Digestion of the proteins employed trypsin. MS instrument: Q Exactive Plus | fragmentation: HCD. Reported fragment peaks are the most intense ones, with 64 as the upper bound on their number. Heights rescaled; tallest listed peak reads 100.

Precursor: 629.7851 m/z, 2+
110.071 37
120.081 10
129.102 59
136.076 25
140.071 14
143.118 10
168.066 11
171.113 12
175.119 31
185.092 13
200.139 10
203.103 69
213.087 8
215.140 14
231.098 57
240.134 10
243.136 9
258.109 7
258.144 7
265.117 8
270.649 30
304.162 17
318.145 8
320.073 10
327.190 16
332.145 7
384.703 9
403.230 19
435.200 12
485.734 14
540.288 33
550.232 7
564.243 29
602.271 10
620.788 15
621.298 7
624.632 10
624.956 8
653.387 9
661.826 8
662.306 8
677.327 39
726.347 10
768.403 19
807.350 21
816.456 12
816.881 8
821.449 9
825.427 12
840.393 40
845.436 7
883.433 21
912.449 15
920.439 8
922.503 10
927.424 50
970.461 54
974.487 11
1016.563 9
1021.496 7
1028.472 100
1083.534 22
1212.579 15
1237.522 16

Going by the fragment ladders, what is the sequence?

Precursor m/z 629.7851 at 2+ works out to 1257.556 Da neutral mass.

y series, read from the C-terminus, beginning at water plus a proton (19.018):
y1 175.119: +156.101 = R
y2 304.162: +129.043 = E
y3 435.200: +131.038 = M
y4 564.243: +129.043 = E
y5 677.327: +113.084 = L/I
y6 840.393: +163.066 = Y
y7 927.424: +87.031 = S
y8 1028.472: +101.048 = T
Interval from the last y ion to the full peptide (MH+): 230.09 = possibly E + T, or M + V

b ions, from the N-terminus, starting at a proton (1.007):
b2 231.098: +230.091 = possibly E + T, or M + V
b3 332.145: +101.047 = T

Partial sequence: [230.091 Da]TSYLEMER. Read L as L or I.

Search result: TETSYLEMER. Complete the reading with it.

Gap 230.091 -> TE (230.090)
Total: 1257.555 Da calculated, 1257.556 Da from the precursor.

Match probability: 0.99
Fragment annotation: Imm-Y = 136.08; y1 = 175.12; a2 = 203.10; b2-H2O = 213.09; internal LE-CO = 215.14; b2 = 231.10; internal LE = 243.14; y2 = 304.16; b3 = 332.15; y3 = 435.20; y4 = 564.24; y5 = 677.33; y6 = 840.39; y7 = 927.42; y8 = 1028.47